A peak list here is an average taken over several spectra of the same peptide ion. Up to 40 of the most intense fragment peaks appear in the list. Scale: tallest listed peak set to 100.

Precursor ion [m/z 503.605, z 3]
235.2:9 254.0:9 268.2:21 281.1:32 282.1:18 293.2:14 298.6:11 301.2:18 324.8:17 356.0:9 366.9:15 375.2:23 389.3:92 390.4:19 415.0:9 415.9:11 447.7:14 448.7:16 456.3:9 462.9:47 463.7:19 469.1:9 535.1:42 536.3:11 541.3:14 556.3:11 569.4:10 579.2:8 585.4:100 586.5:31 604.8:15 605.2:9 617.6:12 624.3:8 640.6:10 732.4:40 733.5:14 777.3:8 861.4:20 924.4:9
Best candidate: HYPHLEFPIISR 99%
Mods: none; Protein: Porphobilinogen deaminase (hem3, Q09899); Stretches of unproven order: H1-Y2, P8-I9, S11-R12
Peaks accounted for:
235.2 9 none
254.0 9 none
268.2 21 b4²⁺
281.1 32 none
282.1 18 none
293.2 14 y5²⁺
298.6 11 none
301.2 18 b2
324.8 17 b5²⁺
356.0 9 none
366.9 15 y6²⁺
375.2 23 y3
389.3 92 b6²⁺
390.4 19 none
415.0 9 none
415.9 11 none
447.7 14 none
448.7 16 none
456.3 9 none
462.9 47 b7²⁺
463.7 19 none
469.1 9 none
535.1 42 b4
536.3 11 none
541.3 14 none
556.3 11 y9²⁺
569.4 10 none
579.2 8 none
585.4 100 y5
586.5 31 y5+i
604.8 15 y10²⁺
605.2 9 none
617.6 12 none
624.3 8 b10²⁺
640.6 10 none
732.4 40 y6
733.5 14 y6+i
777.3 8 b6
861.4 20 y7
924.4 9 b7

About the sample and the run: In terms of species, the sample is from Schizosaccharomyces pombe. Fragmentation = CID. Low-resolution MS/MS; allow 0.5 m/z on fragment masses.